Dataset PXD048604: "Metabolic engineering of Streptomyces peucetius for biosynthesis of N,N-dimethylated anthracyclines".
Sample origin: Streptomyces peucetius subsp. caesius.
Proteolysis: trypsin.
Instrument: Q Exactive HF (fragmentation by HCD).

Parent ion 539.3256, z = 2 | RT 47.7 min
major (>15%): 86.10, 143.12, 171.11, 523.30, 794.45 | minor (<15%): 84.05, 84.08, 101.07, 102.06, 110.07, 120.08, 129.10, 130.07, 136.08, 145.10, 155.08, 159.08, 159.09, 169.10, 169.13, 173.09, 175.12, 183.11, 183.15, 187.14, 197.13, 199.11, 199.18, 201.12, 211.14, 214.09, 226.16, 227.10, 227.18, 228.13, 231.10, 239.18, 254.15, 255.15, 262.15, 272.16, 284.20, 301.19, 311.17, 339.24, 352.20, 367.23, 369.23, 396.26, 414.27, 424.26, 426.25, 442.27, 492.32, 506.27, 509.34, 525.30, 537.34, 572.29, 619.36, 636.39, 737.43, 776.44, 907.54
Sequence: GLLGTLPGPPR
Match confidence: high, 99%
Mods: none
Chemical formula: C49H84N14O13
Precursor error: +2.2 ppm
Matched intensity: 75%
Cleavages seen: 8 of 10
Protein match: Zinc-finger domain-containing protein (OGH68_18580, A0ABY6IBF9)
Neutral mass: 1076.637 Da
Stretches of unproven order: G1-L2
Marked peaks: immonium L/I 86.10, a2 143.12, internal PG 155.08, internal GT 159.08, b2 171.11, y1 175.12, internal LP-CO 183.15, internal LL-CO 199.18, internal LP 211.14, internal LL 227.18, internal LGT-H2O 254.15, y2-NH3 255.15, y5++ 262.15, internal LGT 272.16, b3 284.20, y3-NH3 352.20, y3 369.23, a5 414.27, b5-H2O 424.26, y4 426.25, b5 442.27, y5-NH3 506.27, y5 523.30, b6-H2O 537.34, y6-NH3 619.36, y6 636.39, y7 737.43, y8-H2O 776.44, y8 794.45, y9 907.54